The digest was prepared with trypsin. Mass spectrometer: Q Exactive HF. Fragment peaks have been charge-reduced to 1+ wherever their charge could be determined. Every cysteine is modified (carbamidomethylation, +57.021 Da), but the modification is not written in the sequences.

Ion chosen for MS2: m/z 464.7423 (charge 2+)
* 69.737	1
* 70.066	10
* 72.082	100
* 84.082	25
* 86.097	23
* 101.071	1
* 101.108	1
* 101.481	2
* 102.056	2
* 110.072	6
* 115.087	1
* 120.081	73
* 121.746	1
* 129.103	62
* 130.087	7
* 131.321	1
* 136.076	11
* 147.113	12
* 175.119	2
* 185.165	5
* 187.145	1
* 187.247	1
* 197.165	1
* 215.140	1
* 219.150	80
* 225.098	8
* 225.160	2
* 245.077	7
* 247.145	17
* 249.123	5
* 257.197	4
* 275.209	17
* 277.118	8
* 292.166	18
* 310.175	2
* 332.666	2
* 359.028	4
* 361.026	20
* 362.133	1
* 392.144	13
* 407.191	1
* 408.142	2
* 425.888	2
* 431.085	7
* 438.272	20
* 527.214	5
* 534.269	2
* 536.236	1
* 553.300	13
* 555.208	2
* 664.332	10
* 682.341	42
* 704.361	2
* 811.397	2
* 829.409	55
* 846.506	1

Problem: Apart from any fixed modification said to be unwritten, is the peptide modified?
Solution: Nope.

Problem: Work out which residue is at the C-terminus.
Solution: Residue: lysine (K).

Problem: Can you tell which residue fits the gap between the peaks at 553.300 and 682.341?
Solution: The spacing of 129.041 matches glutamate (E), whose residue mass is 129.043.

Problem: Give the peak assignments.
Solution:
147.113 → y1
275.209 → y2
438.272 → y3
553.300 → y4
682.341 → y5
829.409 → y6
247.145 → b2
129.103 → y1-H2O
130.087 → y1-NH3
257.197 → y2-H2O
664.332 → y5-H2O
332.666 → y5-H2O++
811.397 → y6-H2O
219.150 → a2
245.077 → int(ED)
249.123 → int(FE-CO)
277.118 → int(FE)
292.166 → int(YK)
392.144 → int(FED)
407.191 → int(DYK)
408.142 → int(EDY)
536.236 → int(EDYK)
555.208 → int(FEDY)
72.082 → immonium V
84.082 → immonium K-NH3
101.108 → immonium K
102.056 → immonium E
120.081 → immonium F
136.076 → immonium Y

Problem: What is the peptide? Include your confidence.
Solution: VFEDYKK
Match confidence: high

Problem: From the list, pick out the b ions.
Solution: b2.